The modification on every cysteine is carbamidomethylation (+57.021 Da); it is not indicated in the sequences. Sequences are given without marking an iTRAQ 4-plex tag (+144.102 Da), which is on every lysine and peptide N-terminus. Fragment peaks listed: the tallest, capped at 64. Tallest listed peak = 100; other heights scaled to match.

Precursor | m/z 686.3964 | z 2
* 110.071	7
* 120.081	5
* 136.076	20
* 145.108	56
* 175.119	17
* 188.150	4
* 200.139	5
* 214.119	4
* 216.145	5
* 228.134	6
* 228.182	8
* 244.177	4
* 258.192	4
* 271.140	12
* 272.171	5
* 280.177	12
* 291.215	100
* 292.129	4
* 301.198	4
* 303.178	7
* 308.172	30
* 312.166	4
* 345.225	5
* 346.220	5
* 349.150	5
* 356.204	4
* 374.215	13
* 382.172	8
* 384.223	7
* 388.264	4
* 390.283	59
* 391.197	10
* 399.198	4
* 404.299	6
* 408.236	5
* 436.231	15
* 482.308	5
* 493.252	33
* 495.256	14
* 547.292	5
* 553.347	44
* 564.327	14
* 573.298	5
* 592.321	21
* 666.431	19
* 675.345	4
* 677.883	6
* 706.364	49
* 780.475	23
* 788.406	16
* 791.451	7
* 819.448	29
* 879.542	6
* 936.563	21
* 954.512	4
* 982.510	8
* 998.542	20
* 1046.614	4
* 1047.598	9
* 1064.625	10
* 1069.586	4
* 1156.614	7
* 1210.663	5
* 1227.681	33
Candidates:
- YQGVNLYVK (near certain, 99%)
Chemical formula: C59[13C]6H102N14[15N]2O16 | Monoisotopic mass: 1370.7802 Da | Error: -1.4 ppm | Share of listed intensity explained: 72% | Bonds covered: 8 of 8 | Observed mass: 1370.778 Da | Order not fixed by the main ion series: none
Peak annotations: Imm-Y 136.076; cleaved tag 145.108; NL-CO internal 200.139; VN internal 214.119; NL internal 228.134; GVN internal 271.140; a1+ 280.177; y1+ 291.215; b1+ 308.172; GVNL internal 384.223; y2+ 390.283; NLY internal 391.197; QGVN internal 399.198; a2+ 408.236; b2+ 436.231; b3+ 493.252; y3+ 553.347; a4+ 564.327; b4+ 592.321; y4+ 666.431; p-NH3++ 677.883; b5+ 706.364; y5+ 780.475; a6+ 791.451; b6+ 819.448; y6+ 879.542; y7+ 936.563; a7+ 954.512; b7+ 982.510; y8-NH3+ 1047.598; y8+ 1064.625

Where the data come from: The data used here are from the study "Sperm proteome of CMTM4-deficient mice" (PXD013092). The material is from Mus musculus. Experimental condition: material: sperm; itraq mix: Cmtm4 knockout and wild type. enzyme=trypsin. Acquisition was done on Q Exactive.